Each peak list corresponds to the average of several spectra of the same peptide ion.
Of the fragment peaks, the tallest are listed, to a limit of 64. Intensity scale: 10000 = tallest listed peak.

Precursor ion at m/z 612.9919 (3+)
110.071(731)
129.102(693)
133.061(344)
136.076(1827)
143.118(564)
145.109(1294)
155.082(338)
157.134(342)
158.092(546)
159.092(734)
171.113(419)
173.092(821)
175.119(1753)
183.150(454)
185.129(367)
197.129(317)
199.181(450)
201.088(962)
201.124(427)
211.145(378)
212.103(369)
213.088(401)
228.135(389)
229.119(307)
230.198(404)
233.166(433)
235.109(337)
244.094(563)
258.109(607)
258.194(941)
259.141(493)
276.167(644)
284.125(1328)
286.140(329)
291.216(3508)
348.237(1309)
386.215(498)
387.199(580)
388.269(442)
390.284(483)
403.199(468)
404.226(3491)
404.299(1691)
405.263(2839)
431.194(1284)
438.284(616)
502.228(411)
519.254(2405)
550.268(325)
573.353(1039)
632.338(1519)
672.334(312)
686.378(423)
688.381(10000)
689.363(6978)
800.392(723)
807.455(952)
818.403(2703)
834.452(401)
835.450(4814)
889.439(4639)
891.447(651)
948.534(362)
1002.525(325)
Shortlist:
  (+144.10)-IFPADFIAEGLDQTR - 99%
PTMs: an iTRAQ 4-plex tag on the N-terminus | Formula: C81[13C]3H129N20[15N]O25 | Backbone bonds with an ion: 13 of 14 | Stretches of unproven order: P3-A4
Assigned peaks: 175.119 = y1, 276.167 = y2, 404.226 = y3, 519.254 = y4, 632.338 = y5, 689.363 = y6, 818.403 = y7, 889.439 = y8, 1002.525 = y9, 258.194 = b1, 405.263 = b2, 573.353 = b4, 688.381 = b5, 835.450 = b6, 948.534 = b7, 158.092 = y1-NH3, 259.141 = y2-NH3, 386.215 = y3-H2O, 387.199 = y3-NH3, 502.228 = y4-NH3, 672.334 = y6-NH3, 800.392 = y7-H2O, 230.198 = a1, 807.455 = a6, 143.118 = internal GL-CO, 157.134 = internal IA-CO, 171.113 = internal GL, 173.092 = internal AE-CO, 185.129 = internal IA, 201.088 = internal AE, 201.124 = internal LD-CO, 229.119 = internal LD, 244.094 = internal DQ, 258.109 = internal AEG, 284.125 = internal PAD, 286.140 = internal GLD, 431.194 = internal FPAD, 145.109 = tag ion

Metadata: Derived from Plasmodium falciparum. Note that fragmentation was by HCD.